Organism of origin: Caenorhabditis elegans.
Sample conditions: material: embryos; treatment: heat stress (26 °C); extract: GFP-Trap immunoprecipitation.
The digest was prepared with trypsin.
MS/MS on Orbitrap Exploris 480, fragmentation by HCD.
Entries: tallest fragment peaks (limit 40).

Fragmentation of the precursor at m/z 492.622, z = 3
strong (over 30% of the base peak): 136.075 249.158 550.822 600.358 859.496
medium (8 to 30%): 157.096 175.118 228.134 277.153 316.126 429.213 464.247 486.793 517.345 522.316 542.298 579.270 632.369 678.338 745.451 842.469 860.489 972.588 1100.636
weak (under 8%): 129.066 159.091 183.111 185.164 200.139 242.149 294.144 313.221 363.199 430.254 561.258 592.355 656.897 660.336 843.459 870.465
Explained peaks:
y1 +R	175.118
y4 +TLK	517.345
y5 +D	632.369
y6 +L	745.451
y7 +N	859.496
y7(2+)	430.254
y8 +L	972.588
y8(2+)	486.793
y9(2+) +A	522.316
y10 +G	1100.636
y10(2+)	550.822
y11(2+) +V	600.358
y12(2+) +L	656.897
b2 +YL	277.153
y3-17(2+)	200.139
y7-17	842.469
a2	249.158
internal GA	129.066
internal VG	157.096
internal LN	228.134
internal GAL	242.149
Imm-Y	136.075
Interpretation: YLVGALNLDTLKR
Reliability: secure
Calculated mass: 1474.8508 Da
Intensity explained: 77%
Backbone bonds with an ion: 10 of 12
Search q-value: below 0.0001
Residues whose order the peaks leave open: T10-K12